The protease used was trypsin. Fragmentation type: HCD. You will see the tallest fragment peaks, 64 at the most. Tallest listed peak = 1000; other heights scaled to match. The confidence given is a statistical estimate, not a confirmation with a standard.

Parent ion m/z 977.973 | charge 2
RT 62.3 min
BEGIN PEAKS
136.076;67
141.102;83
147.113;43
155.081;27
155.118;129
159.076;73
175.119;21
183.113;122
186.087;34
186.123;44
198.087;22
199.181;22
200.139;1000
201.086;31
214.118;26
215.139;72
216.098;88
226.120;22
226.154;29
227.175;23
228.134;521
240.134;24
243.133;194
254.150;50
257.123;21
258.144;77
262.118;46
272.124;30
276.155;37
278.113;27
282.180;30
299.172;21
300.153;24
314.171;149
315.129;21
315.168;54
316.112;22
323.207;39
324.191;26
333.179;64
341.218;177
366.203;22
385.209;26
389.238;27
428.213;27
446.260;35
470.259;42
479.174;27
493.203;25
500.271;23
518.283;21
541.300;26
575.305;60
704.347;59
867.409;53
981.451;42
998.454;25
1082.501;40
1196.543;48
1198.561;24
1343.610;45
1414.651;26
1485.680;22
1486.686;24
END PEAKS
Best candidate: NILEAAFNTNYE(+57.02)EIEK - possible, 50% or NILEAAFNTNYEE(+57.02)IEK - unlikely, 10% or NILEAAFNTNYEEIE(+57.02)K - unlikely, 10%
Precursor neutral mass: 1953.931 Da
Peak assignments (top candidate):
* 147.113 = y1
* 276.155 = y2
* 389.238 = y3
* 518.283 = y4
* 704.347 = y5
* 867.409 = y6
* 981.451 = y7
* 1082.501 = y8
* 1196.543 = y9
* 1343.610 = y10
* 1414.651 = y11
* 1485.680 = y12
* 228.134 = b2
* 341.218 = b3
* 470.259 = b4
* 541.300 = b5
* 258.144 = y2-H2O
* 500.271 = y4-H2O
* 323.207 = b3-H2O
* 324.191 = b3-NH3
* 200.139 = a2
* 198.087 = int(NT-H2O)
* 199.181 = int(IL-CO)
* 201.086 = int(EA)
* 215.139 = int(LE-CO)
* 216.098 = int(NT)
* 227.175 = int(IL)
* 243.133 = int(LE)
* 262.118 = int(FN)
* 272.124 = int(EAA)
* 278.113 = int(NY)
* 314.171 = int(LEA)
* 316.112 = int(E(+57.02)E)
* 385.209 = int(LEAA)
* 479.174 = int(YE(+57.02)E)
* 493.203 = int(NTNY)
* 136.076 = imm. Y
* 1486.686 = y12 M+1